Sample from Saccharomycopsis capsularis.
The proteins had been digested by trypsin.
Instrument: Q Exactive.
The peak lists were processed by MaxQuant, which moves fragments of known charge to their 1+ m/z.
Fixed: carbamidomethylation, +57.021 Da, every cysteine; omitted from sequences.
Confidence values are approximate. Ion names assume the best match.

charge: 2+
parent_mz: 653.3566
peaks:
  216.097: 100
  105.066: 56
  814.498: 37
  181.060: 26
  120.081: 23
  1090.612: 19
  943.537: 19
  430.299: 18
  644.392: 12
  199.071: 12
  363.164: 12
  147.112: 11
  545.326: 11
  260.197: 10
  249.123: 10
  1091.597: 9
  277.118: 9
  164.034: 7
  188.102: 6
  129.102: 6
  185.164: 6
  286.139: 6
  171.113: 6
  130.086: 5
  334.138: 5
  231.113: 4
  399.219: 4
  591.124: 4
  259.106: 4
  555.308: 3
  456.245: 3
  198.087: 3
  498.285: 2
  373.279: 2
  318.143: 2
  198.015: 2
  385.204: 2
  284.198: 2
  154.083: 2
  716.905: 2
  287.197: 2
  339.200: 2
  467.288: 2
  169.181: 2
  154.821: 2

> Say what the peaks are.
147.112 (y1) | 260.197 (y2) | 373.279 (y3) | 430.299 (y4) | 545.326 (y5) | 644.392 (y6) | 814.498 (y8) | 943.537 (y9) | 1090.612 (y10) | 216.097 (b2) | 363.164 (b3) | 129.102 (y1-H2O) | 130.086 (y1-NH3) | 198.087 (b2-H2O) | 199.071 (b2-NH3) | 188.102 (a2) | 171.113 (int. GL) | 249.123 (int. FE-CO) | 259.106 (int. FE-H2O) | 277.118 (int. FE) | 286.139 (int. DGL) | 334.138 (int. FEG) | 385.204 (int. GLVD) | 399.219 (int. EGLV) | 120.081 (immonium F)

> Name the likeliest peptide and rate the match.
{"SQFEGLVDGLIK": "99%"}

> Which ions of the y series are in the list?
y1, y2, y3, y4, y5, y6, y8, y9 and y10.

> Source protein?
Hsp70 family ATPase (DASC09_040250, A0AAV5QP65, Saccharomycopsis crataegensis), residues 323 to 334.

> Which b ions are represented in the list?
b2 and b3.